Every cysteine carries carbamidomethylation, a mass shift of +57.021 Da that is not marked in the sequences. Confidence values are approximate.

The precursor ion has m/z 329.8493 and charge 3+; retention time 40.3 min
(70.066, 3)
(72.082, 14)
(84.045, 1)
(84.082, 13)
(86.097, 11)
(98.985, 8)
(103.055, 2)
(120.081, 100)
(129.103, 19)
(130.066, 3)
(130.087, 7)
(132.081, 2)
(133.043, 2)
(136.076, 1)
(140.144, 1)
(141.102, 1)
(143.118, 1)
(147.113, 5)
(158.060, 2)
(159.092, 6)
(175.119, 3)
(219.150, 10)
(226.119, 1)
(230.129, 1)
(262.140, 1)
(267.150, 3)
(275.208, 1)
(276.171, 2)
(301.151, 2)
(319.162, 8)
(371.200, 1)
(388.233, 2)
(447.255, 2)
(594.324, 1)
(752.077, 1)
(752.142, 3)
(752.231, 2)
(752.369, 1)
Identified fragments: {"72.082": "V immonium", "84.082": "K-NH3 immonium", "120.081": "F immonium", "129.103": "y_1-H2O", "130.087": "y_1-NH3", "147.113": "y_1", "219.150": "a_2", "262.140": "y_2", "276.171": "int. FK", "301.151": "y_3-H2O", "319.162": "y_3", "371.200": "y_6++", "447.255": "y_4", "594.324": "y_5"}
First choice: FVFFKGDK, 0.99
Mods: none
Molecular formula: C50H70N10O11
Error: +3.6 ppm
Cleavages seen: 6 of 7
Precursor neutral mass: 986.526 Da
Residues whose order the peaks leave open: F1-V2

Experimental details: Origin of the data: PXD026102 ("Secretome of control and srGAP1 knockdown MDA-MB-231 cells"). The sample derives from Homo sapiens. The sample: strain: MDA-MB-231; material: conditioned medium (secretome); health: breast cancer; time: 48 h conditioning. Proteins were proteolysed with trypsin. The instrument used was Q Exactive HF.